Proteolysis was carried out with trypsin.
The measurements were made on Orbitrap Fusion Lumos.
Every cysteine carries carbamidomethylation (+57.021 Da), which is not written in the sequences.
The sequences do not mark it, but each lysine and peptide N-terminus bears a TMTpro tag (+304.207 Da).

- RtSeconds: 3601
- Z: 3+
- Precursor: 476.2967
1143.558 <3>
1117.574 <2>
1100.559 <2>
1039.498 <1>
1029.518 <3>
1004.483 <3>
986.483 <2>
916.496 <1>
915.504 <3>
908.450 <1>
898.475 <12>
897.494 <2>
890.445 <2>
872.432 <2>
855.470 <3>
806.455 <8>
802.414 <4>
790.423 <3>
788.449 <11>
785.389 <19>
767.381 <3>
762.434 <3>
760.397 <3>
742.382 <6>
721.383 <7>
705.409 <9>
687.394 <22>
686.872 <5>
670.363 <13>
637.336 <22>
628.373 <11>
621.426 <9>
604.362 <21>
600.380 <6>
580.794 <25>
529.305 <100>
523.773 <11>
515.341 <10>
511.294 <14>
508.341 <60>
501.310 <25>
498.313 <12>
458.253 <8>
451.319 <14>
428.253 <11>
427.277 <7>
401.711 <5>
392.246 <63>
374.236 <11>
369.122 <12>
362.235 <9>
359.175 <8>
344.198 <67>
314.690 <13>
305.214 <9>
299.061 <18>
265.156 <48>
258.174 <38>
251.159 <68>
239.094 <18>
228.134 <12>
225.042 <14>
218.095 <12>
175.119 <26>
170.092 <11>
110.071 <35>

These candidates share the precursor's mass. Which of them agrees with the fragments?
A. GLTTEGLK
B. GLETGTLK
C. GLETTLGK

C, GLETTLGK. Matched b and y ions: 4 for A, 5 for B and 7 for C.

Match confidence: 0.99
Peak annotations:
  305.214 whole tag
  362.235 b1
  451.319 y1
  508.341 y2
  604.362 b3
  621.426 y3
  687.394 b4-H2O
  705.409 b4
  788.449 b5-H2O
  806.455 b5
Apparently also in the isolation window: SHVINMLDGDALRR (4+, m/z 476.01): y1 175.119, y4 515.341, b2 529.305, b3 628.373, y7 802.414, y8 915.504